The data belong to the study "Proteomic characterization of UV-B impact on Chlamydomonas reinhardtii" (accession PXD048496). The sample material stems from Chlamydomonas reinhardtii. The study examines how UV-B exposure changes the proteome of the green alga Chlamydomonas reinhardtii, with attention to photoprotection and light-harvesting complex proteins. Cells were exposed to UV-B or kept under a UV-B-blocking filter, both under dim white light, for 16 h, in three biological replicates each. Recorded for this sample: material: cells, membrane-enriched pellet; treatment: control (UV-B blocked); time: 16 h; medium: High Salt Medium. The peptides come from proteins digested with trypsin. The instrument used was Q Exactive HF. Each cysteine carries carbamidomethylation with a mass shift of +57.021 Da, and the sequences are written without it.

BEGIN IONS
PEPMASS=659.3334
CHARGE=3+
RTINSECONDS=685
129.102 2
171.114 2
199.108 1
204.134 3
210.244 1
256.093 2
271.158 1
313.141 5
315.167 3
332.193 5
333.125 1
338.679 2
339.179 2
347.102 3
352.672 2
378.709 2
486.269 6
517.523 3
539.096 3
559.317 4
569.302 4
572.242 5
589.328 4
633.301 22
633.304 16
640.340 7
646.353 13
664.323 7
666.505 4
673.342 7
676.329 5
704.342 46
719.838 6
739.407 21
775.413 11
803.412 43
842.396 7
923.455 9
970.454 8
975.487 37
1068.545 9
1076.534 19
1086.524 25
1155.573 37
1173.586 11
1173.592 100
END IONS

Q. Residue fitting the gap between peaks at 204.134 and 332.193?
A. The distance between the peaks is 128.059, which fits the residue mass of glutamine (Q), 128.059.

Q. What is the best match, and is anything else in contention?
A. KSGVNM[Oxidation]AVPTGGSQSNIQGK (99%)

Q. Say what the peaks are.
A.
mz,ion
129.102,y1-H2O
171.114,internal-AV
199.108,b2-NH3
204.134,y2
315.167,y3-NH3
332.193,y3
333.125,internal-NM[Oxidation]A
352.672,b7^2
378.709,y7-H2O^2
486.269,b5
559.317,y5
569.302,b6-CH4SO
633.301,b6
640.340,b7-CH4SO
646.353,y6
704.342,b7
739.407,b8-CH4SO
775.413,a8
803.412,b8
975.487,y10
1076.534,y11
1155.573,y12-H2O
1173.586,y12